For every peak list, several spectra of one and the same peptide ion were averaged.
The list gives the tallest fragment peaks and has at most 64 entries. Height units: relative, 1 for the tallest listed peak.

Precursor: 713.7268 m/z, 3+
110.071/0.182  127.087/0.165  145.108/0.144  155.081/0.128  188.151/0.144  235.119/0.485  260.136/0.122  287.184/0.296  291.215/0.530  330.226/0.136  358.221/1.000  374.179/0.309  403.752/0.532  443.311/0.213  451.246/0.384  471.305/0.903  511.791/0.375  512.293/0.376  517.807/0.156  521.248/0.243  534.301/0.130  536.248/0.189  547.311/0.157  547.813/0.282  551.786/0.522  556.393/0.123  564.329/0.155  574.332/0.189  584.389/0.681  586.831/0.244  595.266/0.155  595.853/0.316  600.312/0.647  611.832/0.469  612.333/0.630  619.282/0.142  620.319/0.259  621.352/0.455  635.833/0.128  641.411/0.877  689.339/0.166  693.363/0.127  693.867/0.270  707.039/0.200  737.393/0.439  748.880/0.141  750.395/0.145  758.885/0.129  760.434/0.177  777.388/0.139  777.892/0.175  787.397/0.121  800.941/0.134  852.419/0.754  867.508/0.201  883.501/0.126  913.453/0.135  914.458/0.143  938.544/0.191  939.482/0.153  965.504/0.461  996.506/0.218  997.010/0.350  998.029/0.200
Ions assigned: 291.215 = y1; 534.301 = y3; 403.752 = y4++; 517.807 = y6++; 595.853 = y8++; 760.434 = y11++; 883.501 = y13++; 374.179 = b2; 521.248 = b3; 620.319 = b4; 689.339 = b5-H2O; 145.108 = tag ion
Match: (+144.10)-NDFVSLEGVLDK(+144.10)NEK(+144.10)
Conf.: firm
PTMs: an iTRAQ 4-plex tag on the N-terminus, an iTRAQ 4-plex tag on K12 and an iTRAQ 4-plex tag on K15
Elemental formula: C86[13C]9H155N22[15N]3O30
Calculated mass: 2138.1585 Da

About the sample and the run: Organism of origin: Plasmodium falciparum. Fragmented using HCD.